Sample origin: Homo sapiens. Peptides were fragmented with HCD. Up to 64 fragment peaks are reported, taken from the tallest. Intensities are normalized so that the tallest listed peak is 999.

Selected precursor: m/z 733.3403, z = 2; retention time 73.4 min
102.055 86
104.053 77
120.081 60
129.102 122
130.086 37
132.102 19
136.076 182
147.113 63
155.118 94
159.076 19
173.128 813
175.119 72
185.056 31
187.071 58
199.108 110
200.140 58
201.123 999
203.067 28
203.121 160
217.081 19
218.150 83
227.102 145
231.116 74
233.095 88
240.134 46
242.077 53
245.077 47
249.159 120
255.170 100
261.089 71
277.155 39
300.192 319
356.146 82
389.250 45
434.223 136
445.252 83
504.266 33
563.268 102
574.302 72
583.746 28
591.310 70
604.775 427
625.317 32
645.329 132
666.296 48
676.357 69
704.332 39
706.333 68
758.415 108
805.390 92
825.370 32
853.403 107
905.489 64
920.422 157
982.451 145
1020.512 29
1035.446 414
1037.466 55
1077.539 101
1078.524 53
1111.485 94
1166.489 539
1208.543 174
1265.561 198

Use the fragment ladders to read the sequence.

With m/z 733.3403 and charge 2+, the precursor has a neutral mass of 1464.666 Da.

The y series goes from the C-terminus, and its starting value is water plus a proton (19.018):
y1 147.113: +128.095 = K
y2 218.150: +71.037 = A
y4 434.223: +216.073 = possibly D + T, or E + S (order not shown)
y5 563.268: +129.045 = E
y6 676.357: +113.089 = L/I
y7 805.390: +129.033 = E
y8 920.422: +115.032 = D
y9 1035.446: +115.024 = D
y10 1166.489: +131.043 = M
y11 1265.561: +99.072 = V
Between the last y ion and the whole peptide (MH+): 200.11 = possibly L/I + S, or T + V (order not shown)

Take a proton (1.007) as the start and read the b series from the N-terminus:
b2 201.123: +200.116 = possibly L/I + S, or T + V (order not shown)
b3 300.192: +99.069 = V

Partial sequence: <200.116>VMDDELE<216.073>AK. I and L are not distinguished.

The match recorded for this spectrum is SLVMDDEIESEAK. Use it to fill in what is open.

- SL: calculated 200.116, observed 200.116
- SE: calculated 216.075, observed 216.073
The whole peptide comes to 1464.665 Da, against 1464.666 measured.

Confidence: 0.99
Assignments: 147.113 (y1), 218.150 (y2), 434.223 (y4), 563.268 (y5), 676.357 (y6), 805.390 (y7), 920.422 (y8), 1035.446 (y9), 1166.489 (y10), 583.746 (y10++), 1265.561 (y11), 201.123 (b2), 300.192 (b3), 129.102 (y1-H2O), 130.086 (y1-NH3), 200.140 (y2-H2O), 173.128 (a2), 203.121 (VM-CO internal), 217.081 (ES internal), 231.116 (VM internal), 245.077 (DE internal), 102.055 (immonium E), 104.053 (immonium M)